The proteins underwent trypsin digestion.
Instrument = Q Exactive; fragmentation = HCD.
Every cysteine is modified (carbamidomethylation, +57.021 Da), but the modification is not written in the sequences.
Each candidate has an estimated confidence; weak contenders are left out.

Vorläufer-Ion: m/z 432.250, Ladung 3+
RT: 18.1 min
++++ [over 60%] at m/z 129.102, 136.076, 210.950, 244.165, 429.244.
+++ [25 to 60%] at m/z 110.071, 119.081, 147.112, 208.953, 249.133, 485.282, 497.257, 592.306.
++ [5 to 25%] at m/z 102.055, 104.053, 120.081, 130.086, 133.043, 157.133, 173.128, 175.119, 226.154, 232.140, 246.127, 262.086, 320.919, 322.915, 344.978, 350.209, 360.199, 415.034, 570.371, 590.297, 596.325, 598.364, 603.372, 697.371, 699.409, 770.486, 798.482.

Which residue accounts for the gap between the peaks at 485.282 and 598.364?
It works out to 113.082, which fits leucine or isoleucine (L/I) (residue mass 113.084).

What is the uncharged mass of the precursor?
It is 1293.728 Da, since (m/z − 1.00728) × 3 gives that value.

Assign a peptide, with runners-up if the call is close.
RSALGITVHQGR
Certainty: 99%

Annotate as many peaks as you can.
110.071  imm. H
175.119  y1
232.140  y2
249.133  y4^2
350.209  b7^2
360.199  y3
485.282  b5
497.257  y4
570.371  a6
596.325  y5
598.364  b6
697.371  y6
699.409  b7
770.486  a8
798.482  b8

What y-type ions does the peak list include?
y1, y2, y3, y4, y5 and y6.

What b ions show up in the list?
b5, b6, b7 and b8.